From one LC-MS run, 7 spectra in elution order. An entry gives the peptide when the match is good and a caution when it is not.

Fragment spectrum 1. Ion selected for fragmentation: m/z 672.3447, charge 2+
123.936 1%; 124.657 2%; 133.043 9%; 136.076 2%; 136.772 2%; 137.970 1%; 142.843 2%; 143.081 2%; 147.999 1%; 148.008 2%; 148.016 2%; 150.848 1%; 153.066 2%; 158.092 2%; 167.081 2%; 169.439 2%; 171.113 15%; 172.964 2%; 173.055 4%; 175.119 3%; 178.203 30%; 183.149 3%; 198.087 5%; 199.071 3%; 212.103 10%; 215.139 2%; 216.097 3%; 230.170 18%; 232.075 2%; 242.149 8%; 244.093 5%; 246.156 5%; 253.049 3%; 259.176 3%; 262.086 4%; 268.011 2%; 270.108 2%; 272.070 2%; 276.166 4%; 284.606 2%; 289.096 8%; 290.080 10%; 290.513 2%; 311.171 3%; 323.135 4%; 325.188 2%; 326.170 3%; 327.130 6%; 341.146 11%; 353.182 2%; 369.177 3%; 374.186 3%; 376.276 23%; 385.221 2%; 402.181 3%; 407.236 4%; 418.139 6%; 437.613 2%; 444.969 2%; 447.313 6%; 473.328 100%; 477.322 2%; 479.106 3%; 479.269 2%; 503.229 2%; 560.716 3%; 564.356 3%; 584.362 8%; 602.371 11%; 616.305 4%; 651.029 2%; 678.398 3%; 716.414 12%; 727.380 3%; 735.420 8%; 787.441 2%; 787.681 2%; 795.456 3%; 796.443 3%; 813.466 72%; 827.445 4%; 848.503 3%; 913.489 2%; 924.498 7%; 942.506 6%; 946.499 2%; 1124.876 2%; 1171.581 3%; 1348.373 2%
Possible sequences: {"IGAC(+57.02)EPNEPK(+229.16)": "99%"}
Modifications: carbamidomethylation on C4 and a TMT 6/10/11-plex tag on K10
Monoisotopic mass: 1342.6754 Da
Cleavages seen: 8 of 9
Protein: ATP-dependent RNA helicase DHX29 (Dhx29, Q6PGC1)
Protein's organism: Mus musculus
Residues the ladder does not order: I1-G2
Interpreted peaks:
376.276,y1 +K(+229.16)
473.328,y2 +P
602.371,y3 +E
716.414,y4 +N
813.466,y5 +P
407.236,y5++
942.506,y6 +E
171.113,b2 +IG
242.149,b3 +A
402.181,b4 +C(+57.02)
584.362,y3-H2O
795.456,y5-H2O
796.443,y5-NH3
924.498,y6-H2O
374.186,a4
212.103,internal PN
216.097,internal NE-CO
232.075,internal AC(+57.02)
244.093,internal NE
262.086,internal C(+57.02)E-CO
272.070,internal C(+57.02)E-H2O
289.096,internal GAC(+57.02)
290.080,internal C(+57.02)E
323.135,internal EPN-H2O
341.146,internal EPN
418.139,internal GAC(+57.02)E
133.043,immonium C(cam)
230.170,cleaved tag

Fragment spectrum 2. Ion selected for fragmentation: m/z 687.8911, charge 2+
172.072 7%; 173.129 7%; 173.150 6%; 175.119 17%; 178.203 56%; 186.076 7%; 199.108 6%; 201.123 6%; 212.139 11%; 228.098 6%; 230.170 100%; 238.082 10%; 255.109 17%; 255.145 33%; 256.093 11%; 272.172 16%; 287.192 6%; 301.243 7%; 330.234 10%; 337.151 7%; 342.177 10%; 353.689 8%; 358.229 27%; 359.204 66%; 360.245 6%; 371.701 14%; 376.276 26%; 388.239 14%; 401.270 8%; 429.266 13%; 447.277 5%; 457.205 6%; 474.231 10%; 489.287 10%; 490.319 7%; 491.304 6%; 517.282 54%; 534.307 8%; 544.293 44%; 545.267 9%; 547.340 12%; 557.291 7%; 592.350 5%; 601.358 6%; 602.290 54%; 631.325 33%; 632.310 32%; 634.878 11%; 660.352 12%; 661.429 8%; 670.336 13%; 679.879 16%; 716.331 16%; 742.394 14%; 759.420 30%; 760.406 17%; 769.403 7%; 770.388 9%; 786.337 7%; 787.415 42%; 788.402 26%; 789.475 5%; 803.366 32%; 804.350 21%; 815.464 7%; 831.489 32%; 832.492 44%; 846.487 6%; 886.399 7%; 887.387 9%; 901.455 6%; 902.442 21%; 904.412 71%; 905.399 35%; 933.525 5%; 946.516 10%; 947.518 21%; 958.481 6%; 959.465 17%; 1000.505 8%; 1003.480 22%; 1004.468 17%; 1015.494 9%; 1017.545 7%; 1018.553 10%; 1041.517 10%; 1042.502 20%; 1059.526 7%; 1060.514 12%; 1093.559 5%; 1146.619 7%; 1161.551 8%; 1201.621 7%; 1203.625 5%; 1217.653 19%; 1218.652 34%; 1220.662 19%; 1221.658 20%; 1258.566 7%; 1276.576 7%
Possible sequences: {"(+229.16)-QAN(+0.98)GNLGNK(+229.16)": "65%"}
Interpreted peaks:
376.276,y1 +K(+229.16)
490.319,y2 +N
547.340,y3 +G
831.489,y6 +GNL
946.516,y7 +N(+0.98)
1017.545,y8 +A
358.229,b1 +(+229.16)-Q
429.266,b2 +A
544.293,b3 +N(+0.98)
330.234,a1
401.270,a2
230.170,cleaved tag

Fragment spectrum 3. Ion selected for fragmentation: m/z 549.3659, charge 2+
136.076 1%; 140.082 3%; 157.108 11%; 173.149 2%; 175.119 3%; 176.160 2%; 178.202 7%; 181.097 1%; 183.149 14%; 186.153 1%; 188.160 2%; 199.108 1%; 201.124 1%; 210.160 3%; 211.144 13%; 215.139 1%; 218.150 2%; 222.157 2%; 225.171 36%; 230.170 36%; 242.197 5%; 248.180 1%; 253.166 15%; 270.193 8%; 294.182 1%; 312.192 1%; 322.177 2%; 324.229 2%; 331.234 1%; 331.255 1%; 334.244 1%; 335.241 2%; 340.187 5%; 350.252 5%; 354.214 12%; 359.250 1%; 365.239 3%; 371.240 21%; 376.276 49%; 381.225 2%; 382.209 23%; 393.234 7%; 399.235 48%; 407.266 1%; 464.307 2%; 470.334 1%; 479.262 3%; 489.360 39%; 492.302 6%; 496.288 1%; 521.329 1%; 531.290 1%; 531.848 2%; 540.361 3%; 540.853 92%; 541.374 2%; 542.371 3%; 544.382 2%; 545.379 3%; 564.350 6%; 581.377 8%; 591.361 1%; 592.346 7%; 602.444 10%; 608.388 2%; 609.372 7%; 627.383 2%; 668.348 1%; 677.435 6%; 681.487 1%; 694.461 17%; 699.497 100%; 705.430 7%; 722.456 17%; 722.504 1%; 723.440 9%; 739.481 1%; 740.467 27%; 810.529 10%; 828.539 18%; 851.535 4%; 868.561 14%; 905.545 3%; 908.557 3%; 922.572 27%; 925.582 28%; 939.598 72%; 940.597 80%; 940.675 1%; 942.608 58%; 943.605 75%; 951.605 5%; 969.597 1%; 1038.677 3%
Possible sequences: {"RLEPIIK(+229.16)": "98%"}
Modifications: a TMT 6/10/11-plex tag on K7
Monoisotopic mass: 1096.7171 Da
Cleavages seen: 5 of 6
Protein: Aldehyde oxidase 3 (Aox3, G3X982)
Protein's organism: Mus musculus
Residues the ladder does not order: R1-L2
Interpreted peaks:
376.276,y1 +K(+229.16)
489.360,y2 +I
602.444,y3 +I
699.497,y4 +P
350.252,y4++
828.539,y5 +E
270.193,b2 +RL
399.235,b3 +E
496.288,b4 +P
609.372,b5 +I
722.456,b6 +I
359.250,y1-NH3
681.487,y4-H2O
810.529,y5-H2O
253.166,b2-NH3
381.225,b3-H2O
382.209,b3-NH3
479.262,b4-NH3
591.361,b5-H2O
592.346,b5-NH3
705.430,b6-NH3
242.197,a2
371.240,a3
581.377,a5
694.461,a6
540.361,prec-H2O++
540.853,prec-NH3++
183.149,internal PI-CO
211.144,internal PI
322.177,internal LEP-H2O
324.229,internal PII
340.187,internal LEP
230.170,cleaved tag

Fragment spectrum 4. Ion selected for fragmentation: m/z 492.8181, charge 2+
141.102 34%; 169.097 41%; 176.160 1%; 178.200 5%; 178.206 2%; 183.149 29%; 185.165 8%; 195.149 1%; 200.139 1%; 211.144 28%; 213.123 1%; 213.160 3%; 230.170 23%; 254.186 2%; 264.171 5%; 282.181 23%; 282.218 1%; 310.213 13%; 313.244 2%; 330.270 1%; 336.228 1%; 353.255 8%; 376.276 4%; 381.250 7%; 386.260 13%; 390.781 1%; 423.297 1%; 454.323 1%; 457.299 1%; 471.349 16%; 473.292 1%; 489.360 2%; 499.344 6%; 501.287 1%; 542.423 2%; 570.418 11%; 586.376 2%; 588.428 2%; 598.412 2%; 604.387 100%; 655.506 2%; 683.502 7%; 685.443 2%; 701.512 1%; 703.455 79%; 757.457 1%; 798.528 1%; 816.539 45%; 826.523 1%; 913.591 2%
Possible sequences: {"APLVLK(+229.16)D": "95%"}
Modifications: a TMT 6/10/11-plex tag on K6
Monoisotopic mass: 983.6218 Da
Cleavages seen: 4 of 6
Protein: Parkinson disease protein 7 homolog (Park7, Q99LX0)
Protein's organism: Mus musculus
Residues the ladder does not order: L5-D7
Interpreted peaks:
604.387,y3 +LK(+229.16)D
703.455,y4 +V
816.539,y5 +L
913.591,y6 +P
457.299,y6++
169.097,b2 +AP
282.181,b3 +L
381.250,b4 +V
473.292,y2-H2O
586.376,y3-H2O
685.443,y4-H2O
798.528,y5-H2O
264.171,b3-H2O
141.102,a2
254.186,a3
353.255,a4
183.149,internal PL-CO
185.165,internal LV-CO
211.144,internal PL
213.160,internal LV
310.213,internal PLV
423.297,internal PLVL
471.349,internal LK(+229.16)
570.418,internal VLK(+229.16)
683.502,internal LVLK(+229.16)
230.170,cleaved tag

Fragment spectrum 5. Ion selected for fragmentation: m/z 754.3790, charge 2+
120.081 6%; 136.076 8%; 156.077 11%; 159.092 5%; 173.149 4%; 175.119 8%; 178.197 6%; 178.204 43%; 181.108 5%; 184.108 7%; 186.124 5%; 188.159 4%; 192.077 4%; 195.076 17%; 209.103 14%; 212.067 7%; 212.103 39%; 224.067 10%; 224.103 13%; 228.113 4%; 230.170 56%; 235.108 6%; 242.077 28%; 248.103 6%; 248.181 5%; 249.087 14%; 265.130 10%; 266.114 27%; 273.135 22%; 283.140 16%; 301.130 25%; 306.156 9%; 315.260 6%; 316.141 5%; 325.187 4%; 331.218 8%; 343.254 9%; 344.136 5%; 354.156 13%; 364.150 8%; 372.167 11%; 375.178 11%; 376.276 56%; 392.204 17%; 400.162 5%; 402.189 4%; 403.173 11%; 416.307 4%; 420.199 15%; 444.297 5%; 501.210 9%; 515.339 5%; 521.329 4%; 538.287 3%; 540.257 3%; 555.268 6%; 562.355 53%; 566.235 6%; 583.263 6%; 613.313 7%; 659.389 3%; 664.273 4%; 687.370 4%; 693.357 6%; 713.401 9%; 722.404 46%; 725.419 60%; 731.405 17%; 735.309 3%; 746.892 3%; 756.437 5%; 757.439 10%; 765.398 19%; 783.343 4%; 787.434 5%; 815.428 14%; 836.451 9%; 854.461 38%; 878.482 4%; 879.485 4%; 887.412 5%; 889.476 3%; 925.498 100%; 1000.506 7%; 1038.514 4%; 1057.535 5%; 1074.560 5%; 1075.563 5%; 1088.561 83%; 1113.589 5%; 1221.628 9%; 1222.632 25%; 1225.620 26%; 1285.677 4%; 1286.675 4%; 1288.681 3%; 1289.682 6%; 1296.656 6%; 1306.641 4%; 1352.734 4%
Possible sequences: {"NPAHYAEYWK(+229.16)": "99%"}
Modifications: a TMT 6/10/11-plex tag on K10
Monoisotopic mass: 1506.7459 Da
Cleavages seen: 8 of 9
Protein: Enoyl-CoA delta isomerase 1, mitochondrial (Eci1, P42125)
Protein's organism: Mus musculus
Residues the ladder does not order: N1-P2
Interpreted peaks:
376.276,y1 +K(+229.16)
562.355,y2 +W
725.419,y3 +Y
854.461,y4 +E
925.498,y5 +A
1088.561,y6 +Y
1225.620,y7 +H
613.313,y7++
1296.656,y8 +A
212.103,b2 +NP
283.140,b3 +A
420.199,b4 +H
583.263,b5 +Y
783.343,b7 +AE
836.451,y4-H2O
195.076,b2-NH3
265.130,b3-H2O
266.114,b3-NH3
402.189,b4-H2O
403.173,b4-NH3
566.235,b5-NH3
184.108,a2
392.204,a4
555.268,a5
181.108,internal AH-CO
209.103,internal AH
235.108,internal YA
273.135,internal HY-CO
301.130,internal HY
306.156,internal PAH
364.150,internal YAE
372.167,internal AHY
501.210,internal HYAE
540.257,internal PAHYA
136.076,immonium Y
159.092,immonium W
230.170,cleaved tag

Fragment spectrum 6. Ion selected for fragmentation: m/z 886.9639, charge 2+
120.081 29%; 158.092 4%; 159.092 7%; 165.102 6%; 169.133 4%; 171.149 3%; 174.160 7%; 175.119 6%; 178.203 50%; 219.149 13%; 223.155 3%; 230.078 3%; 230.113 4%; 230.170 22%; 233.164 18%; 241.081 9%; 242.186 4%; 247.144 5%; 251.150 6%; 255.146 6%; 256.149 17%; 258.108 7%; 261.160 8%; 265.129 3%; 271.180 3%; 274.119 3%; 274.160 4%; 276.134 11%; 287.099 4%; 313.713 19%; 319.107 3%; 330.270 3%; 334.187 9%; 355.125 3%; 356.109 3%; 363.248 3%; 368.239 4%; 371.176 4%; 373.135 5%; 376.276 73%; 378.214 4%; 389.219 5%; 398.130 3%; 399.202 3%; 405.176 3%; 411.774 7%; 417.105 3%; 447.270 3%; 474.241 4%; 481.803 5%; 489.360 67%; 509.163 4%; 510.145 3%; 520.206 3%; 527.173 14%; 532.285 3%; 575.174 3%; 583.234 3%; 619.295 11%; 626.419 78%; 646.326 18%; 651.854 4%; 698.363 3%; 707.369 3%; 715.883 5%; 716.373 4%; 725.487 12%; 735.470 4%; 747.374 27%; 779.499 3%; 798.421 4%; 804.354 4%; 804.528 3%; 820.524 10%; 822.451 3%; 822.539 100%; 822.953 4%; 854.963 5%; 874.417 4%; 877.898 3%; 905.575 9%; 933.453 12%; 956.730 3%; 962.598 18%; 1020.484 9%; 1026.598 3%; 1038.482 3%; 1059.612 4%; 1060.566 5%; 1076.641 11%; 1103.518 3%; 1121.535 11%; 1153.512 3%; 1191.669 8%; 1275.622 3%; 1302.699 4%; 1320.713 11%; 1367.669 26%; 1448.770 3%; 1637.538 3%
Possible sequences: {"LFQEDNGM(+15.99)PVHLK(+229.16)": "99%"}
Modifications: oxidation on M8 and a TMT 6/10/11-plex tag on K13
Monoisotopic mass: 1771.9130 Da
Cleavages seen: 9 of 12
Protein: Cytochrome c oxidase subunit 7A2, mitochondrial (Cox7a2, P48771)
Protein's organism: Mus musculus
Residues the ladder does not order: L1-F2, E4-N6
Interpreted peaks:
376.276,y1 +K(+229.16)
489.360,y2 +L
626.419,y3 +H
725.487,y4 +V
822.539,y5 +P
1026.598,y7 +GM(+15.99)
261.160,b2 +LF
389.219,b3 +Q
804.354,b7
905.575,y6-CH4SO
962.598,y7-CH4SO
1076.641,y8-CH4SO
1191.669,y9-CH4SO
1320.713,y10-CH4SO
1448.770,y11-CH4SO
233.164,a2
854.963,prec-CH4SO++
223.155,internal HL-CO
230.078,internal DN
230.113,internal QE-CO
251.150,internal HL
258.108,internal QE
276.134,internal FQ
287.099,internal DNG
319.107,internal NGM(+15.99)
334.187,internal PVH
355.125,internal QED-H2O
373.135,internal QED
405.176,internal FQE
447.270,internal PVHL
520.206,internal FQED
120.081,immonium F
230.170,cleaved tag

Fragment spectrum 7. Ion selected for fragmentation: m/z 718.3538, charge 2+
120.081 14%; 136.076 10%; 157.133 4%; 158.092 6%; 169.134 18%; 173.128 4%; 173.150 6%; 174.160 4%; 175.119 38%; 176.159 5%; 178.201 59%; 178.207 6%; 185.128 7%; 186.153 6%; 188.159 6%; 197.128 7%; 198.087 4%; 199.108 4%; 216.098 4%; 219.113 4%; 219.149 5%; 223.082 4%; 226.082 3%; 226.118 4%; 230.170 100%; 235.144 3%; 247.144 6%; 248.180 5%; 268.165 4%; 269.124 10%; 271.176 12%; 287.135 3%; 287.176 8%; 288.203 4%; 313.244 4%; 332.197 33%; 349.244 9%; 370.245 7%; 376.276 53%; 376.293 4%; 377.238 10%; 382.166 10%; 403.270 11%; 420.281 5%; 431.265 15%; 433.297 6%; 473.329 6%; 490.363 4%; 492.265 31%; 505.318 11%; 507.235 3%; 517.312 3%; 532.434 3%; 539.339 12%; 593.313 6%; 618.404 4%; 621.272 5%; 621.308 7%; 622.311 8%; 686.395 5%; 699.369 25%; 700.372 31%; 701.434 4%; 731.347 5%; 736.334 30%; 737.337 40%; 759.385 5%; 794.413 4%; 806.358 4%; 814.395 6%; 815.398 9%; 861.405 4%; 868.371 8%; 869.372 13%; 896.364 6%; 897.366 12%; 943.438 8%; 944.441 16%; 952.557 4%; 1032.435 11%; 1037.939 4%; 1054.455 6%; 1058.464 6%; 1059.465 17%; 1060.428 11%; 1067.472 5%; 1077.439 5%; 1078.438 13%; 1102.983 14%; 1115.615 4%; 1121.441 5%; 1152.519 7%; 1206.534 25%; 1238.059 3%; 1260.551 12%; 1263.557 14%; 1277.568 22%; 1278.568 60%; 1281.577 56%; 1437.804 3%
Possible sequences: {"(+229.16)-FDEDC(+57.02)YK(+229.16) at M+1": "99%"}
Modifications: a TMT 6/10/11-plex tag on the N-terminus, carbamidomethylation on C5 and a TMT 6/10/11-plex tag on K7
Monoisotopic mass: 1433.6903 Da
Cleavages seen: 6 of 6
Residues the ladder does not order: none
Interpreted peaks:
376.276,y1 +K(+229.16)
539.339,y2 +Y
699.369,y3 +C(+57.02)
814.395,y4 +D
943.438,y5 +E
1058.464,y6 +D
377.238,b1 +(+229.16)-F
492.265,b2 +D
621.308,b3 +E
736.334,b4 +D
896.364,b5 +C(+57.02)
349.244,a1
593.313,a3
868.371,a5
120.081,immonium F
136.076,immonium Y
230.170,cleaved tag
622.311,b3 M+1
700.372,y3 M+1
737.337,b4 M+1
815.398,y4 M+1
869.372,a5 M+1
897.366,b5 M+1
944.441,y5 M+1
1059.465,y6 M+1

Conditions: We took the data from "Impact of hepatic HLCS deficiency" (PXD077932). The biological material was derived from Mus musculus. Experimental condition: run type: fraction series; material: liver; genotype: Hlcs floxed; time: 24 h fasted; tmt mix: eGFP-injected control and iCre-injected Hlcs liver knockout; fraction: 15. Proteins were cut into peptides with trypsin. Instrument: Orbitrap Fusion Lumos, HCD.